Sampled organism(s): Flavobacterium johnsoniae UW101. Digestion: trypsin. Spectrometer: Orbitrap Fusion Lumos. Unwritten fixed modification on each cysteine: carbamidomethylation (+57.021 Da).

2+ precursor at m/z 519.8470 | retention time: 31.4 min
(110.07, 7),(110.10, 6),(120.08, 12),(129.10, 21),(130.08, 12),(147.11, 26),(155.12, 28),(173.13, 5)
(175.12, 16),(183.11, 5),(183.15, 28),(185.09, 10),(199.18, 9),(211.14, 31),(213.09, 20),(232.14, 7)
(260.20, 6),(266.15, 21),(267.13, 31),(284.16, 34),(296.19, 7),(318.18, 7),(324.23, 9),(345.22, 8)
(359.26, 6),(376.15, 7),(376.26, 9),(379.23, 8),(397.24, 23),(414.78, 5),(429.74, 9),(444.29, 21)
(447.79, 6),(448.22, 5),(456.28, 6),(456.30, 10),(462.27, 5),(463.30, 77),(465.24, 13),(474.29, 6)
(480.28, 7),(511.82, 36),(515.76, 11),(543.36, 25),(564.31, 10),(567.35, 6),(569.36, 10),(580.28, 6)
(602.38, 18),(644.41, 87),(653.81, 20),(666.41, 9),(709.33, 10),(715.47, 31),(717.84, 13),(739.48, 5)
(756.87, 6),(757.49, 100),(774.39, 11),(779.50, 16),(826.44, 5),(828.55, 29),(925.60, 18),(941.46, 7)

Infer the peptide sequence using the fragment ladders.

Precursor m/z 519.8470, charge 2+, neutral mass 1037.679 Da.

Reading the y ions from the C-terminus, with water plus a proton (19.018) as the start:
y1 147.11: +128.09 = K
y2 260.20: +113.09 = L/I
y3 359.26: +99.06 = V
y4 474.29: +115.03 = D
y5 602.38: +128.09 = K
y6 715.47: +113.09 = L/I
y7 828.55: +113.08 = L/I
y8 925.60: +97.05 = P
Mass difference, last y ion to MH+: 113.09 = L/I

Reading from the N-terminal end, the b series starts at a proton (1.007):
b2 211.14: +210.13 = maybe L/I + P; order not shown
b3 324.23: +113.09 = L/I
b? 779.50: +455.27 = a gap (residues unknown)
Last b ion to MH+ minus water: 241.18 = maybe K + L/I; order not shown

Matched to IPLIKDVIK, 1037.685 Da calc. The ladders do not distinguish L from I.

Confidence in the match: 0.99
Explained peaks: 129.10 y1-H2O, 130.08 y1-NH3, 147.11 y1, 183.15 a2, 211.14 b2, 260.20 y2, 324.23 b3, 359.26 y3, 414.78 y7++, 456.28 y4-H2O, 463.30 y8++, 474.29 y4, 567.35 int. PLIKD, 602.38 y5, 666.41 int. PLIKDV, 715.47 y6, 779.50 b7, 828.55 y7, 925.60 y8